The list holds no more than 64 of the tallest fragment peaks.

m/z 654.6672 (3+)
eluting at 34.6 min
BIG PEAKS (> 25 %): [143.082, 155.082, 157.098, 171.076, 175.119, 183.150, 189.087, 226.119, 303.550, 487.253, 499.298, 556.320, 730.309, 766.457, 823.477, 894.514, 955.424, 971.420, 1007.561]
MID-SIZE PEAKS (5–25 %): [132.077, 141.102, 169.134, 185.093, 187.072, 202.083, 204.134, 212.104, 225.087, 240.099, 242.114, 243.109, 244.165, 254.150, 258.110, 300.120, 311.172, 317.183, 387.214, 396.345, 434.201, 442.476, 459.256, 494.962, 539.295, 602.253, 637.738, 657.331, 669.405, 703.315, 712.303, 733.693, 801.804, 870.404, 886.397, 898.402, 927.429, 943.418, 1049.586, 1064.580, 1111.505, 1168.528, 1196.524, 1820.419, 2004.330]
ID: SGDRGEAGPAGP[+15.9949]AGPIGPVGAR
Reliability: 0.90
Modified residues: oxidation on P12; Molecular formula: C81H132N28O29; Monoisotopic mass: 1960.9715 Da; Mass error: +4.2 ppm; Share of listed intensity explained: 69%; Backbone bonds with an ion: 11 of 21; Source protein: Collagen type I alpha 1 chain (COL1A1, A0A9L0RB71); Protein positions: 1054-1075
What each peak is:
ion	m/z
y1 +R	175.12
y5	499.30
y6 +G	556.32
y7 +I	669.41
y8 +P	766.46
y9 +G	823.48
y10 +A	894.51
y11 +P[+15.9949]	1007.56
y12 +G	1064.58
b6	602.25
b8 +AG	730.31
b10 +PA	898.40
b11 +G	955.42
b14 +P[+15.9949]AG	1196.52
y6-NH3	539.30
b8-H2O	712.30
a10	870.40
a11	927.43
a14	1168.53
internal GP[+15.9949]-CO	143.08
internal GP	155.08
internal VG	157.10
internal GP[+15.9949]	171.08
internal P[+15.9949]A	185.09
internal GE	187.07
internal AGP	226.12
internal GEA-H2O	240.10
internal AGP[+15.9949]	242.11
internal GPV	254.15
internal GEA	258.11
internal GPVG	311.17

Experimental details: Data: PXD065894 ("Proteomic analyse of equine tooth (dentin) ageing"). The specimen is from Equus caballus. Sample details: material: dentin. Proteolysis was carried out with trypsin. The experiment used Q Exactive HF as its mass spectrometer.